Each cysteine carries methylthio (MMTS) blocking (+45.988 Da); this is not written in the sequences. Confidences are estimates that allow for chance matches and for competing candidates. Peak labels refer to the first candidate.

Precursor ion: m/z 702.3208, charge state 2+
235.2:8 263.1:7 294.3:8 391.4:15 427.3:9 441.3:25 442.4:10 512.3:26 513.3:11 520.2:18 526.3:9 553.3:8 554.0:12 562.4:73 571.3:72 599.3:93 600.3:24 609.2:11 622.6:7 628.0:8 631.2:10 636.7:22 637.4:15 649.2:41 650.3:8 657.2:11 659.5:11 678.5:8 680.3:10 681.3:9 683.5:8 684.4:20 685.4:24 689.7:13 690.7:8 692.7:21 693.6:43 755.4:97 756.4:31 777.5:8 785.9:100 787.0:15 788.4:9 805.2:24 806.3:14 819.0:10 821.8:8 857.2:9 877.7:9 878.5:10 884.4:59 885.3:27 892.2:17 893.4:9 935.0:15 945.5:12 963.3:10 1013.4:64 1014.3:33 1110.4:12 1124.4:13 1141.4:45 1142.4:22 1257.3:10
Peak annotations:
ion	m/z
y3 +FFK	441.3
y4 +A	512.3
y5 +S	599.3
y7 +GV	755.4
y8 +E	884.4
y9 +E	1013.4
y10 +Q	1141.4
y10^2	571.3
y11^2 +M	636.7
b2 +MM	263.1
b4 +QE	520.2
b5 +E	649.2
b7 +GV	805.2
b8 +S	892.2
b9 +A	963.3
b10 +F	1110.4
y10-NH3	1124.4
y10-H2O^2	562.4
b5-H2O	631.2
a2	235.2
parent-H2O^2	693.6
y3 isotope	442.4
y4 isotope	513.3
y5 isotope	600.3
b5 isotope	650.3
y7 isotope	756.4
b7 isotope	806.3
y8 isotope	885.3
b8 isotope	893.4
y9 isotope	1014.3
y10 isotope	1142.4
Top hit: MMQEEGVSAFFK (confident, 99%)
Modifications: none
Formula: C62H94N14O19S2
Explained intensity: 68%
Bond coverage: 9 of 11
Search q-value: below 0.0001
Protein match: Phosphate carrier protein, mitochondrial (BEMITA_LOCUS1464, A0A9P0A182)
Location: 197-208
Observed mass: 1402.627 Da
Order taken from the database: G6-V7, F11-K12

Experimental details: Sample organism: Bemisia tabaci. Experimental condition: material: whole adult insects; medium: cotton seedlings. Cleavage enzyme: trypsin. The experiment used LTQ Orbitrap Velos as its mass spectrometer. Low-resolution MS/MS; allow 0.5 m/z on fragment masses.